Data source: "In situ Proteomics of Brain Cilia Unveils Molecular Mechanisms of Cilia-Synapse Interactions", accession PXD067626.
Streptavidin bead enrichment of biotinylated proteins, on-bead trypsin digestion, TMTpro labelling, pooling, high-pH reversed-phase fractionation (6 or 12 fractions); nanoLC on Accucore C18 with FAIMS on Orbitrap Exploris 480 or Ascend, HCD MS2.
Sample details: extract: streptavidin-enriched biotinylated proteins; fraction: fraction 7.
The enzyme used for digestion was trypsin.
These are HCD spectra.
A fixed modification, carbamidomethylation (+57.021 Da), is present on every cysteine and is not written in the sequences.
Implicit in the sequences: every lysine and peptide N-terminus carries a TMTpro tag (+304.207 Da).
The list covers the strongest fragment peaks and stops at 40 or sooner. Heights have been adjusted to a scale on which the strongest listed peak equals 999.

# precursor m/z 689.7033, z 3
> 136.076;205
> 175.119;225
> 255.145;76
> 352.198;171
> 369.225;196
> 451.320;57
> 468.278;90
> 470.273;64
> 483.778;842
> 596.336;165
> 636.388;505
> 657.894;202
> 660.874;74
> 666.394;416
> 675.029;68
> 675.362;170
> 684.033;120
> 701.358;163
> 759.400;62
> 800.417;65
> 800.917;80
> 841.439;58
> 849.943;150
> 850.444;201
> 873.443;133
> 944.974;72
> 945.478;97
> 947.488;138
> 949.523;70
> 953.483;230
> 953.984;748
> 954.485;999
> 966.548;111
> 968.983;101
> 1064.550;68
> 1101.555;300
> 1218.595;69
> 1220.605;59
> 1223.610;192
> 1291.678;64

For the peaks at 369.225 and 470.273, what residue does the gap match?
The spacing of 101.048 matches threonine (T), whose residue mass is 101.048.

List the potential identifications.
1. YQYGGLN(deam)SGRPVTPPR (high)

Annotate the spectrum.
imm Y (136.076), y1 (175.119), y2-NH3 (255.145), y3-NH3 (352.198), y3 (369.225), b1 (468.278), y4 (470.273), y9²⁺ (483.778), b2 (596.336), y6 (666.394), prec-NH3³⁺ (684.033), b10²⁺ (701.358), b3 (759.400), y15²⁺ (800.417), y15²⁺ isotope (800.917), b13²⁺ (849.943), b13²⁺ isotope (850.444), b5 (873.443), y9-NH3 (949.523), y9 (966.548), y10-NH3 (1064.550), b7 (1101.555), y13-NH3 (1291.678)

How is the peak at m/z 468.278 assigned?
Identity of m/z 468.278: b1 - the first residue (Y), charge 1+.

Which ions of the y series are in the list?
y1, y3, y4, y6, y9 and y15.

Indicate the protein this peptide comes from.
Serine/threonine-protein phosphatase PP1-beta catalytic subunit (Ppp1cb, P62141), residues 304 to 319.